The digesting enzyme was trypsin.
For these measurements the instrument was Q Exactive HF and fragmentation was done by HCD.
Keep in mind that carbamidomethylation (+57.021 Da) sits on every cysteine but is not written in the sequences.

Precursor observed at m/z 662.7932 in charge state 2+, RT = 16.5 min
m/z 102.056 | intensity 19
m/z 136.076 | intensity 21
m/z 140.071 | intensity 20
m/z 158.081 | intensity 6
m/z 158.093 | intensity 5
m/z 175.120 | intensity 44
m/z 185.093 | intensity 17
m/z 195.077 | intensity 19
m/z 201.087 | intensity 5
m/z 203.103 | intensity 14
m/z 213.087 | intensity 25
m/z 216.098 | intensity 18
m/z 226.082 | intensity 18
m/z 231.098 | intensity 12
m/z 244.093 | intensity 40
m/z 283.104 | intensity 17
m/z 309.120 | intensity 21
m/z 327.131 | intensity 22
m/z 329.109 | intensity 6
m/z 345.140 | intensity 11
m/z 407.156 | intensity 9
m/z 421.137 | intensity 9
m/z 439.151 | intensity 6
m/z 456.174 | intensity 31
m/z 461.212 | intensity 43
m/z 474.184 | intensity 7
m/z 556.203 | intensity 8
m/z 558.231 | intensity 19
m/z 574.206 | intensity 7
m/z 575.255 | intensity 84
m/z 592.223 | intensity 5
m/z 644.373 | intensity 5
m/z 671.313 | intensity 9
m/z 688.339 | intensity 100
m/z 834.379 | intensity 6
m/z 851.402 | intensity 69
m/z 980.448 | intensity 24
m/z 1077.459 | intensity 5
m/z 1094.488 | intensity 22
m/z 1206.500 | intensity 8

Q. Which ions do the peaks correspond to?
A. y1 +R = 175.120, y4 +GND = 461.212, y5 +N = 575.255, y6 +L = 688.339, y7 +Y = 851.402, y8 +E = 980.448, y9 +N = 1094.488, b2 +ET = 231.098, b3 +N = 345.140, b4 +E = 474.184, y1-NH3 = 158.093, y5-NH3 = 558.231, y6-NH3 = 671.313, y7-NH3 = 834.379, y9-NH3 = 1077.459, b2-H2O = 213.087, b3-H2O = 327.131, b4-H2O = 456.174, a1 = 102.056, a2 = 203.103, internal TN = 216.098, internal NE-H2O = 226.082, internal NE = 244.093, internal NEY = 407.156, imm Y = 136.076

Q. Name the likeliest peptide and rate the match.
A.
* ETNEYLNGNDR - secure, 99%

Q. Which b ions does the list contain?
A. b2, b3 and b4.

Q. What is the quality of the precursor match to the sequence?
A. By calculation the m/z is 662.7918, which means an error of +2.1 ppm.